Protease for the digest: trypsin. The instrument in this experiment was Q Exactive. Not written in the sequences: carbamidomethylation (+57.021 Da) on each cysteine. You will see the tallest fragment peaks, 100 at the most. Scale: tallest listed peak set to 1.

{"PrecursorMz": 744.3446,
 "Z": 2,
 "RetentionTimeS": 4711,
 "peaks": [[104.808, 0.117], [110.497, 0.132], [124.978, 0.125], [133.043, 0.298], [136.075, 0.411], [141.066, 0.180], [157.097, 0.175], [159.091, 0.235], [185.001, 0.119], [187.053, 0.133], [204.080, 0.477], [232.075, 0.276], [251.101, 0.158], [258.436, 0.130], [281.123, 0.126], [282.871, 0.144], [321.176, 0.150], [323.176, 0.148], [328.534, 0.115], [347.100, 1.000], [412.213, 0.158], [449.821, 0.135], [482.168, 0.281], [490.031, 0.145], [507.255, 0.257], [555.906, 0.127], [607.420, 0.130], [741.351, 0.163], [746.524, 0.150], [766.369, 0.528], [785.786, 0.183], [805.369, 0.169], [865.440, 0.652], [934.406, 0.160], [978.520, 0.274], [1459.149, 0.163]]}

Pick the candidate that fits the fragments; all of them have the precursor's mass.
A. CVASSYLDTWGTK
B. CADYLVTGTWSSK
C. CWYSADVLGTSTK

B, which is CADYLVTGTWSSK. Match counts for b and y ions: 0 for A, 7 for B and 1 for C.

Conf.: 99%
Identified fragments: 133.043 a1; 136.075 imm. Y; 159.091 imm. W; 204.080 a2; 232.075 b2; 321.176 y3; 347.100 b3; 507.255 y4; 766.369 y7; 865.440 y8; 978.520 y9